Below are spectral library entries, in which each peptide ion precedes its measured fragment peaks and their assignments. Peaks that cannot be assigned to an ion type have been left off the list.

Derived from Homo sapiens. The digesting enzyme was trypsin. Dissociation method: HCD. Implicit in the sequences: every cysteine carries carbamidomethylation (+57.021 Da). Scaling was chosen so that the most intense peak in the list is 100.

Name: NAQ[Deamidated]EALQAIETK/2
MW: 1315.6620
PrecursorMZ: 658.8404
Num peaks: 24
186.087 76 b2
201.086 8 internal-AQ[Deamidated]
231.097 9 internal-ET
241.082 10 internal-Q[Deamidated]E-H2O
248.161 39 y2
259.092 17 internal-Q[Deamidated]E
298.104 19 b3-NH3
313.186 18 internal-ALQ
315.131 62 b3
330.130 10 internal-AQ[Deamidated]E
359.193 27 y3-H2O
377.201 30 y3
444.173 22 b4
490.287 26 y4
498.186 11 b5-NH3
515.209 9 b5
561.324 56 y5
671.365 10 y6-H2O
689.380 59 y6
802.466 88 y7
873.500 100 y8
1002.546 99 y9
1113.579 17 y10-H2O
1131.589 88 y10
ID confidence: 99%